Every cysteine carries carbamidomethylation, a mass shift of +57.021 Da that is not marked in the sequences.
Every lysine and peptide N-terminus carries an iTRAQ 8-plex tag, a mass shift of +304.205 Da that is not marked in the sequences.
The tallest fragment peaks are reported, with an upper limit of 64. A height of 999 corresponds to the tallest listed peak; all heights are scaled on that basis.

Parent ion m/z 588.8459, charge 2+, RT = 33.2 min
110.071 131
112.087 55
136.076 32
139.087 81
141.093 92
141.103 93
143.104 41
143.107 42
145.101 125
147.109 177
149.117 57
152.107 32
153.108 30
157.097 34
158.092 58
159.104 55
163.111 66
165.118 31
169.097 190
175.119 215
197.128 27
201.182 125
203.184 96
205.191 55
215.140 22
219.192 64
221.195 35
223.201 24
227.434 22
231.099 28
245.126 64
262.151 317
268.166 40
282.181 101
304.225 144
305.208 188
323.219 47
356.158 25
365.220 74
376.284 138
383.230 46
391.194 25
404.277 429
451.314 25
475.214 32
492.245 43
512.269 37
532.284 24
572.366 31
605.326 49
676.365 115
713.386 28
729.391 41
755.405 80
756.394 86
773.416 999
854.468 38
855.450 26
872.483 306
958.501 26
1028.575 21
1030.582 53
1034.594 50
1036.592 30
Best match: VPALTESR
Reliability: 0.99
Mods: only the fixed ones
Calculated mass: 1175.6817 Da
Mass error: -3.8 ppm
Intensity explained: 55%
Cleavages seen: 7 of 7
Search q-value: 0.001
Precursor neutral mass: 1175.677 Da
Order not shown by the fragments: none
What each peak is: 773.416 -> y7, 404.277 -> b1, 262.151 -> y2, 175.119 -> y1, 169.097 -> PA internal, 376.284 -> a1, 676.365 -> y6, 282.181 -> PAL internal, 141.103 -> PA-CO internal, 756.394 -> y7-NH3, 755.405 -> y7-H2O, 245.126 -> y2-NH3, 158.092 -> y1-NH3, 112.087 -> immonium R-NH3, 605.326 -> y5, 383.230 -> PALT internal, 492.245 -> y4, 512.269 -> PALTE internal, 475.214 -> y4-NH3, 572.366 -> b3, 231.099 -> TE internal, 197.128 -> LT-H2O internal, 391.194 -> y3, 215.140 -> LT internal

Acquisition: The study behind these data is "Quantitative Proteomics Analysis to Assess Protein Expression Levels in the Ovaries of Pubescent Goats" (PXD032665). Species: Capra hircus. Conditions of this sample: strain: Anhui white goat; material: ovary; itraq mix: prepubertal and pubertal ovaries. The proteins had been digested by trypsin. Tandem mass spectra were obtained on Q Exactive HF.